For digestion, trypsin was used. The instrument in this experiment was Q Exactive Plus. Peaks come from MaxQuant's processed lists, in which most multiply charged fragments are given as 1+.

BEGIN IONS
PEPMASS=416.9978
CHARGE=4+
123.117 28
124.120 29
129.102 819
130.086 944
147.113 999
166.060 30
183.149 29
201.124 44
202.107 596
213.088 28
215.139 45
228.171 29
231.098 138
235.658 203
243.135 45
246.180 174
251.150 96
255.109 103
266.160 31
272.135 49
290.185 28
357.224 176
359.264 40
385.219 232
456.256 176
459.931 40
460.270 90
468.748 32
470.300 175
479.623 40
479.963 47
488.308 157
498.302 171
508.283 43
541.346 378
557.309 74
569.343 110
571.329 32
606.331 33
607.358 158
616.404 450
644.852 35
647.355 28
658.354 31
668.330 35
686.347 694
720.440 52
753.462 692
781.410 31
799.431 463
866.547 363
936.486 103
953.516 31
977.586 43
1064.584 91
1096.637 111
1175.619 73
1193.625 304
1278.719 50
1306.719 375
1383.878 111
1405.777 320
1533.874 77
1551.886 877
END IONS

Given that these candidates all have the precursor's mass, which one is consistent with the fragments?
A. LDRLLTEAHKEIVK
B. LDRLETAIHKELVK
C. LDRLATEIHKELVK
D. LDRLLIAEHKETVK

C. Matched fragment ions of the b and y series: 11 for A, 13 for B, 15 for C and 6 for D.

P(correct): 99%
Annotated peaks: y1 = 147.113, y2 = 246.180, y3 = 359.264, y4 = 488.308, y5 = 616.404, y6 = 753.462, y7 = 866.547, y9 = 1096.637, y12+++ = 479.623, y13 = 1551.886, b3 = 385.219, b4 = 498.302, b5 = 569.343, b7 = 799.431, b11 = 1306.719, y1-H2O = 129.102, y1-NH3 = 130.086, y2-H2O = 228.171, y4-H2O = 470.300, y8-H2O = 977.586, y13-H2O = 1533.874, b11-H2O++ = 644.852, a2 = 201.124, a3 = 357.224, a5 = 541.346, a11 = 1278.719, internal-TE-H2O = 213.088, internal-EI-CO = 215.139, internal-TE = 231.098, internal-EI = 243.135, internal-IH = 251.150, internal-HK = 266.160, internal-DR = 272.135, internal-DRLA = 456.256